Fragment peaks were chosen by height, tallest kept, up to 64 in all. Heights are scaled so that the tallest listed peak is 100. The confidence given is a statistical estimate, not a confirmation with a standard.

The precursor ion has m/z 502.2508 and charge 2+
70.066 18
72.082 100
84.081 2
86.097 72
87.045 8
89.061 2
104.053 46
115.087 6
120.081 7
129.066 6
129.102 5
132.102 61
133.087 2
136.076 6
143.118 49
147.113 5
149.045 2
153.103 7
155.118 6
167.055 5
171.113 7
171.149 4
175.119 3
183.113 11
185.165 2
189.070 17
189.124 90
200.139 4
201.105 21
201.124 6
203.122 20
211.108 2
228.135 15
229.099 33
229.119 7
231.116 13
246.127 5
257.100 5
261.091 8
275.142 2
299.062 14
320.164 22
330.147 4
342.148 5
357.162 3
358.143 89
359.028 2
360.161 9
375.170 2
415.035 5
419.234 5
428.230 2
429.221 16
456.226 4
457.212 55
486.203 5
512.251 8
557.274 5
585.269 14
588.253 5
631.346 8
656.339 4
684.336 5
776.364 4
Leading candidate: AGVPMEVMGL [confident]
Mods: none
Molecular formula: C43H74N10O13S2
Calculated monoisotopic mass: 1002.4878 Da
Intensity explained: 78%
Protein: MPN domain-containing protein (SMACR_01502, A0A8S8ZL55)
Position in protein: 48-57
Taxon: Sordaria macrospora
Order taken from the database: A1-G2, P4-M5
Peak annotations:
- 132.102: y(1)+ +L
- 189.124: y(2)+ +G
- 320.164: y(3)+ +M
- 419.234: y(4)+ +V
- 776.364: y(7)+ +PME
- 129.066: b(2)+ +AG
- 228.135: b(3)+ +V
- 456.226: b(5)+ +PM
- 585.269: b(6)+ +E
- 684.336: b(7)+ +V
- 171.113: y(2)-H2O+
- 200.139: a(3)+
- 428.230: a(5)+
- 557.274: a(6)+
- 189.070: int(MG)
- 201.105: int(PM-CO)
- 201.124: int(EV-CO)
- 203.122: int(VM-CO)
- 211.108: int(EV-H2O)
- 229.099: int(PM)
- 229.119: int(EV)
- 231.116: int(VM)
- 261.091: int(ME)
- 342.148: int(MEV-H2O)
- 358.143: int(PME)
- 360.161: int(MEV)
- 457.212: int(VPME)
- 588.253: int(PMEVM)
- 70.066: imm P
- 72.082: imm V
- 86.097: imm L/I
- 104.053: imm M

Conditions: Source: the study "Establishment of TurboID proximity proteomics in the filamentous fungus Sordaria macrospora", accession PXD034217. The sample was sourced from Sordaria macrospora. The peptides come from proteins digested with trypsin. Note that the instrument was Q Exactive HF. Where isotope peaks gave a fragment's charge, it was converted to its singly charged m/z.